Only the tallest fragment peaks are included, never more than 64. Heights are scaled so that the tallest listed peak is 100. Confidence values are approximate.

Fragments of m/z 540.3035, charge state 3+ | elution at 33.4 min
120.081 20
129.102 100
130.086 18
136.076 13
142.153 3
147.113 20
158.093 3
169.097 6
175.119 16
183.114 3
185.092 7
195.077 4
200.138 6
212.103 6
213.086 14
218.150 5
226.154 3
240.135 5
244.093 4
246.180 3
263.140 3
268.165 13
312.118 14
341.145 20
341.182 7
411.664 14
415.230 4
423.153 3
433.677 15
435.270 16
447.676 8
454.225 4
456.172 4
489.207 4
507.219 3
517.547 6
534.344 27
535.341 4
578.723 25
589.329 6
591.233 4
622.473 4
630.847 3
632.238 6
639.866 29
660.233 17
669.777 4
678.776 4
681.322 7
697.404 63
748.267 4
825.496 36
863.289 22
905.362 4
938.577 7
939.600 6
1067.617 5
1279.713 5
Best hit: KPDPNEIKYVFIR - 0.99
Matched intensity: 40%
Protein's organism: Plasmodium falciparum
Neutral mass: 1617.889 Da
Peak assignments: 120.081 F immonium, 136.076 Y immonium, 158.093 y1-NH3, 175.119 y1, 226.154 b2, 341.145 int PNE, 341.182 b3, 435.270 y3, 456.172 int DPNE, 534.344 y4, 639.866 y10²⁺, 681.322 b6, 697.404 y5, 825.496 y6, 938.577 y7, 1067.617 y8

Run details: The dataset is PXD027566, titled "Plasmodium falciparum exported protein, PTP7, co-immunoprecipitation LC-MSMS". The sample was obtained from Plasmodium falciparum 3D7. Experimental condition: material: infected red blood cells, mid-trophozoite stage; genotype: PTP7-GFP endogenous tag; treatment: GFP-Trap pull-down of PTP7-GFP; time: mid-trophozoite stage; medium: RPMI 1640 with human serum and AlbuMAX II, human red blood cells; extract: co-immunoprecipitation eluate (GFP-Trap). enzyme=trypsin. Data were collected on Q Exactive HF.